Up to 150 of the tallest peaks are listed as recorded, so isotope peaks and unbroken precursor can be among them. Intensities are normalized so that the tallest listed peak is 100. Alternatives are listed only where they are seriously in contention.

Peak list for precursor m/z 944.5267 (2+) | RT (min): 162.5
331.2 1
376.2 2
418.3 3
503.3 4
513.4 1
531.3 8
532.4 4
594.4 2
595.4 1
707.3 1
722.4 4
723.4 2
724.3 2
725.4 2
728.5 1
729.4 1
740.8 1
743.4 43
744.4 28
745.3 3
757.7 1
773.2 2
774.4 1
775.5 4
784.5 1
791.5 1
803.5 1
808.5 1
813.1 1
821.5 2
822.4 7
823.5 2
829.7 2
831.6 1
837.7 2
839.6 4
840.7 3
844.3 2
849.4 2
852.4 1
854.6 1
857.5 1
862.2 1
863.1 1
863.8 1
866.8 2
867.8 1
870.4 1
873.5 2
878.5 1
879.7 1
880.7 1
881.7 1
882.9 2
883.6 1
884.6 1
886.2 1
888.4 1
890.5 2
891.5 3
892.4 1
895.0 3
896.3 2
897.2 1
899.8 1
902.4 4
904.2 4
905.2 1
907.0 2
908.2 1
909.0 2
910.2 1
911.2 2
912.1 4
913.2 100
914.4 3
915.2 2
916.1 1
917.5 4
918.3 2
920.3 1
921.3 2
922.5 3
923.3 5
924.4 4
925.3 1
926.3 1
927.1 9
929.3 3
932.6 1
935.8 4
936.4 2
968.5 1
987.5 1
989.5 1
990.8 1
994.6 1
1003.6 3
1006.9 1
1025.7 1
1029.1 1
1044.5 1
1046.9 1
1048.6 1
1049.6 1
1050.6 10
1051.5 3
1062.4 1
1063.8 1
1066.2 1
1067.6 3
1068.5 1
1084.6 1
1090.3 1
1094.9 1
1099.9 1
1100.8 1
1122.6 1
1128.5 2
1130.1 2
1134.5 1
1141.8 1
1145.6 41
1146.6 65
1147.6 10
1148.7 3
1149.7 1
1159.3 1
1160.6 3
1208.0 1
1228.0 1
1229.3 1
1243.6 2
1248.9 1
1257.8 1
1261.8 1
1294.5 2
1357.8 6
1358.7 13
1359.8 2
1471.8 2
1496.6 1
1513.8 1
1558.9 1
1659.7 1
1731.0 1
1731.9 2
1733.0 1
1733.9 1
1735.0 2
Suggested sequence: [+229.1629]-TSLPDPPEVEFAK[+229.1629] 0.99
Modifications: a TMT 6/10/11-plex tag on the N-terminus and a TMT 6/10/11-plex tag on K13
Chemical formula: C81[13C]8H140N16[15N]2O26
Calculated mass: 1887.0395 Da
Precursor error: -0.4 ppm
Bond coverage: 6 of 12
Precursor neutral mass: 1887.039 Da
Cleavage: one end was not made by the enzyme
Order not fixed by the main ion series: T1-S2, P4-D5, P6-V9, F11-A12
Fragment assignments:
ion	m/z
y1	376.2
b2	418.3
a3	503.3
b3	531.3
b3 isotope	532.4
y3	594.4
y4	723.4
b5	743.4
y8	1145.6
y10	1357.8

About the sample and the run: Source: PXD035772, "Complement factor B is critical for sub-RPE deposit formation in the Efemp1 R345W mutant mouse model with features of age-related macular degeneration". The analysed material came from Mus musculus. The peptides come from proteins digested with trypsin. Instrument: Orbitrap Fusion Lumos (fragmentation by CID). Expect fragment mass errors of up to 0.5 m/z.